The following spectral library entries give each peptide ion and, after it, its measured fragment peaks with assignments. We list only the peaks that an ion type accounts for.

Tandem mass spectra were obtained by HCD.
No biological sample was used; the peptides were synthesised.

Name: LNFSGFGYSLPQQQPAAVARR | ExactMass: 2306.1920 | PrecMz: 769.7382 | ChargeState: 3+
mz  RA  Annotation
120.081  31.5  imm F
136.076  6.0  imm Y
175.119  20.5  y1
200.139  12.4  a2
207.113  5.5  int(FS-CO)
211.108  24.6  b2-NH3
217.097  4.8  int(FS-H2O)
226.119  8.7  int(PQ)
228.134  78.5  b2
234.124  12.7  int(NF-CO)
235.107  5.8  int(FS)
262.119  11.4  int(NF)
274.119  6.9  int(FSG-H2O)
290.115  4.4  int(GYS-H2O)
292.129  6.2  int(FSG)
308.124  8.0  int(GYS)
331.140  5.1  int(NFS-H2O)
349.150  6.1  int(NFS)
354.177  9.5  int(PQQ)
358.176  4.2  b3-NH3
370.729  7.4  y7++
375.203  12.0  b3
385.231  3.7  y3-NH3
445.209  4.1  b4-NH3
482.236  7.8  int(PQQQ)
519.260  4.7  b5
602.831  16.0  y11-NH3++
611.344  64.7  y11++
667.886  16.4  y12++
711.402  36.7  y13++
723.427  19.7  y7-NH3
740.457  10.3  y7
792.933  23.4  y14++
812.939  4.6  y15-NH3++
821.445  97.2  y15++
851.488  6.2  y8-NH3
894.978  31.6  y16++
914.978  4.2  y17-NH3++
923.491  75.3  y17++
958.005  7.7  y18-H2O++
958.497  10.9  y18-NH3++
967.008  100.0  y18++
979.542  6.6  y9-NH3
1031.536  6.1  y19-H2O++
1040.540  63.9  y19++
1089.043  4.0  y20-NH3++
1097.562  14.7  y20++
1204.655  31.9  y11-NH3
1221.678  10.6  y11
//
Certainty: firm

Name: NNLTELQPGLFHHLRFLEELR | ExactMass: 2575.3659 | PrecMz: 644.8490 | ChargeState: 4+
mz  RA  Annotation
197.129  2.3  int(LT-H2O)
201.099  2.8  a2
203.103  3.4  int(TE-CO)
212.067  9.6  b2-NH3
215.139  3.4  int(LT)
229.093  30.6  b2
231.097  13.0  int(TE)
242.150  7.6  int(LQ)
288.203  7.0  y2
325.150  4.3  b3-NH3
326.172  3.1  int(LTE-H2O)
342.177  13.1  b3
344.182  8.2  int(LTE)
353.183  2.4  int(ELQ-H2O)
371.193  1.8  int(ELQ)
426.198  3.6  b4-NH3
443.225  2.1  b4
457.266  1.8  int(LTEL)
472.240  4.2  int(TELQ)
554.257  2.1  b5-H2O
572.265  1.6  b5
588.662  29.1  y14+++
606.848  3.2  y9++
640.595  4.0  parent-NH3++++
640.844  5.9  parent-NH3++++ isotope
669.044  3.2  y16+++
675.376  5.1  y10++
712.057  4.6  y17+++
745.741  11.8  y18+++
748.910  6.5  y11++
783.436  3.5  y19+++
783.768  6.2  y19+++ isotope
805.450  2.5  y12++
833.962  5.1  y13++
834.464  5.8  y13++ isotope
882.489  100.0  y14++
938.010  3.3  y15-NH3++
946.520  9.3  y15++
1003.063  6.7  y16++
//
Certainty: firm